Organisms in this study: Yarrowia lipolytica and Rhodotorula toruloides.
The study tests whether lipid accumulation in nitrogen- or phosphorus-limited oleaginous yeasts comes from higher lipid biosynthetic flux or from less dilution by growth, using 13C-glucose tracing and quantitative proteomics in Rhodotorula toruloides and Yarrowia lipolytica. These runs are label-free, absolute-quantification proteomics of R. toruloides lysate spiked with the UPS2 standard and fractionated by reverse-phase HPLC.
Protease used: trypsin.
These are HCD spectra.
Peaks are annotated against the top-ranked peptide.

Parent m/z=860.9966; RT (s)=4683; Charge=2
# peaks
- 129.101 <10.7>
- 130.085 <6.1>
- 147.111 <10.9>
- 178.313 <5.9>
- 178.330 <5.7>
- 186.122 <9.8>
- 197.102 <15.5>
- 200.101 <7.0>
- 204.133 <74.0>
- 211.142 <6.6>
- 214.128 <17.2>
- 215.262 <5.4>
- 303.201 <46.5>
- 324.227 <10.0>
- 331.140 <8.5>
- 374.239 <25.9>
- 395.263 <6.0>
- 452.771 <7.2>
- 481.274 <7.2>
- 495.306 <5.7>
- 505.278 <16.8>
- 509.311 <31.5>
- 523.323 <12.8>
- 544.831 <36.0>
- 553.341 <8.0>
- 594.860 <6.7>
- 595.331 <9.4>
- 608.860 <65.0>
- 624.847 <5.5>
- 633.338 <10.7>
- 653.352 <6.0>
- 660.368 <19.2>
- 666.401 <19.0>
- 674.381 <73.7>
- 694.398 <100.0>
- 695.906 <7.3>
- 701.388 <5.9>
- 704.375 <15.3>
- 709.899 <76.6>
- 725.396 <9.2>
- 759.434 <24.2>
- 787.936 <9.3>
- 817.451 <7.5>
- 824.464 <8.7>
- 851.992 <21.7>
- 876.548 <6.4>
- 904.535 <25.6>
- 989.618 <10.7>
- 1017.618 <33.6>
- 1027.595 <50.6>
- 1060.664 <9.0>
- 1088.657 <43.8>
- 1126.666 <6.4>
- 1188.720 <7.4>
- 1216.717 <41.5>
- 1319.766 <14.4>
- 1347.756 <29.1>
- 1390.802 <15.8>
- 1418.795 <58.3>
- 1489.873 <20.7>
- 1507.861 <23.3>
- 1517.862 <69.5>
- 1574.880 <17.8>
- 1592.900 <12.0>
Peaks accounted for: 129.101 = y1-H2O, 130.085 = y1-NH3, 147.111 = y1, 186.122 = y2-H2O, 197.102 = b2-NH3, 200.101 = int(AQ), 204.133 = y2, 211.142 = int(PL), 214.128 = b2, 303.201 = y3, 324.227 = int(PLL), 331.140 = int(AQM), 374.239 = y4, 395.263 = int(PLLA), 452.771 = b9²⁺, 481.274 = int(PGNLV), 505.278 = y5, 509.311 = b10²⁺, 523.323 = int(PLLAQ), 544.831 = b11²⁺, 595.331 = b6, 608.860 = b12²⁺, 633.338 = y6, 666.401 = a7, 674.381 = b13²⁺, 694.398 = b7, 701.388 = b14-NH3²⁺, 704.375 = y7, 709.899 = b14²⁺, 759.434 = b15²⁺, 787.936 = b16²⁺, 817.451 = y8, 851.992 = prec-H2O²⁺, 904.535 = b9, 989.618 = a10, 1017.618 = b10, 1027.595 = y10, 1060.664 = a11, 1088.657 = b11, 1126.666 = y11, 1188.720 = a12, 1216.717 = b12, 1319.766 = a13, 1347.756 = b13, 1390.802 = a14, 1418.795 = b14, 1489.873 = a15, 1507.861 = y15, 1517.862 = b15, 1574.880 = b16
Call: GRPGNLVPLLAQMAVGK
Assignment confidence: 99%
Formula: C76H133N23O20S
Error: -1.8 ppm
Intensity explained: 92%
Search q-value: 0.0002
Stretches of unproven order: G1-R2, P3-L6, P8-L9